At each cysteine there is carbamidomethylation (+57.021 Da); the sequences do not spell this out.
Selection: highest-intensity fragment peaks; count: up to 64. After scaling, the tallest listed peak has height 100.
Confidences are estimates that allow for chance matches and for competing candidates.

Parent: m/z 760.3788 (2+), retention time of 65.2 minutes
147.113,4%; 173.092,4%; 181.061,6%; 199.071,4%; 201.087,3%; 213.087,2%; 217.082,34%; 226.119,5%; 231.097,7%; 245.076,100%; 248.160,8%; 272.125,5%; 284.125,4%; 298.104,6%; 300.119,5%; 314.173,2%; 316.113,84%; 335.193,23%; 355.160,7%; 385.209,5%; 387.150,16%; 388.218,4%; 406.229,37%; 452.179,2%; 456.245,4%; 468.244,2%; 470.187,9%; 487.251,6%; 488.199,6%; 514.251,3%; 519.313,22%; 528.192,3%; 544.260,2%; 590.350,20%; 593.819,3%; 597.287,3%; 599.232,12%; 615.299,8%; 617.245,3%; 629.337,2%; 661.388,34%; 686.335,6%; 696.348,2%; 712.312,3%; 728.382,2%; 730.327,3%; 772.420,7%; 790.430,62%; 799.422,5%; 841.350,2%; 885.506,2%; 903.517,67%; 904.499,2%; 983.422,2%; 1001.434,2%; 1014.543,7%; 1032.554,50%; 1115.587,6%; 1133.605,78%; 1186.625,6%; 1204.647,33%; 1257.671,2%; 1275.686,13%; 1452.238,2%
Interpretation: DEAATELEAAIASTK
Reliability: 0.99
Formula: C63H106N16O27 | Precursor mass error: +1.1 ppm | Explained intensity: 91% | Bond coverage: 13 of 14 | Protein match: Tetratricopeptide SHNi-TPR domain-containing protein (SMACR_07816, A0A8S8ZRA2) | Location: 342-356 | Species: Sordaria macrospora | Order not fixed by the main ion series: D1-E2
Interpreted peaks:
147.11  y1
248.16  y2
335.19  y3
406.23  y4
519.31  y5
590.35  y6
661.39  y7
790.43  y8
903.52  y9
1032.55  y10
1133.61  y11
1204.65  y12
1275.69  y13
245.08  b2
316.11  b3
387.15  b4
488.20  b5
617.25  b6
730.33  b7
1001.43  b10
388.22  y4-H2O
772.42  y8-H2O
885.51  y9-H2O
1014.54  y10-H2O
1115.59  y11-H2O
1186.63  y12-H2O
593.82  y12-H2O++
1257.67  y13-H2O
629.34  y13-H2O++
298.10  b3-H2O
470.19  b5-H2O
599.23  b6-H2O
712.31  b7-H2O
841.35  b8-H2O
983.42  b10-H2O
217.08  a2
173.09  internal AT
201.09  internal EA
213.09  internal TE-H2O
231.10  internal TE
272.13  internal EAA
314.17  internal LEA
385.21  internal LEAA

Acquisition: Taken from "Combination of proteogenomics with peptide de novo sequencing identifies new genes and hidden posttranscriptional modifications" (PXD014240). Sample source (organism): Sordaria macrospora. Conditions of this sample: strain: R19027 (wild type); genotype: wild type; genome: PRJNA391581; material: mycelium; time: 7 days; medium: BMM liquid medium; method: trypsin digestion, pH 8. The digestion used trypsin.